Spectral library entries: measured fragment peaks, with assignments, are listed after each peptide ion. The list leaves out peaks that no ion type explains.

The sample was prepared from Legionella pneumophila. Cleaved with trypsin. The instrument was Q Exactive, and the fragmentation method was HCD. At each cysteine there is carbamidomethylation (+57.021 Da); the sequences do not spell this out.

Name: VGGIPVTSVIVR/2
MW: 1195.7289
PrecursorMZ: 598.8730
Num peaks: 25
129.10 4 a2
143.12 20 internal-GI-CO
157.10 5 b2
169.13 10 internal-PV-CO
171.11 2 internal-GI
175.12 5 y1
189.09 1 internal-TS
197.13 8 internal-PV
201.12 2 internal-VT
214.12 30 b3
228.13 4 internal-GGI
298.18 2 internal-PVT
299.21 46 a4
327.20 5 b4
387.27 1 y3
426.77 3 y8-H2O²⁺
435.77 8 y8²⁺
484.28 1 internal-PVTSV
486.34 1 y4
573.37 3 y5
674.42 18 y6
773.49 4 y7
870.54 100 y8
1040.65 1 y10
1097.67 2 y11
Posterior probability: 99%

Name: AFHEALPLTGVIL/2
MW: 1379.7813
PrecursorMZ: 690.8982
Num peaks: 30
110.07 8 immonium H
120.08 31 immonium F
132.10 9 y1
159.08 5 internal-TG
183.15 7 internal-LP-CO
185.16 8 internal-VI-CO
211.14 6 internal-LP
213.16 6 internal-VI
227.18 29 y2-H2O
245.19 59 y2
258.14 11 internal-TGV
294.18 15 internal-PLT-H2O
312.19 5 internal-PLT
356.17 6 b3
369.21 6 internal-PLTG
383.70 14 b7²⁺
468.28 7 internal-PLTGV
481.76 6 b9-H2O²⁺
485.21 13 b4
510.27 19 b10-H2O²⁺
519.27 9 b10²⁺
556.25 42 b5
641.34 11 a6
669.34 100 b6
766.39 6 b7
879.47 12 b8
980.52 7 b9
1019.53 23 b10-H2O
1037.54 57 b10
1136.61 30 b11
Posterior probability: 99%

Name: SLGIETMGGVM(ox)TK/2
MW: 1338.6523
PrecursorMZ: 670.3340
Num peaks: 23
102.06 7 immonium E
129.10 17 y1-H2O
130.09 9 y1-NH3
147.11 13 y1
173.13 88 a2
201.12 45 b2
248.16 7 y2
258.14 100 b3
300.16 10 internal-GIE
343.23 10 a4
371.23 7 b4
395.20 12 y3
561.27 8 y11-H2O²⁺
608.31 40 y6
675.35 9 y7-CH4SO
739.35 29 y7
776.40 15 y8-CH4SO
840.40 41 y8
905.44 41 y9-CH4SO
951.43 9 y9-H2O
969.44 84 y9
1075.54 12 y11-CH4SO
1139.54 14 y11
Posterior probability: 99%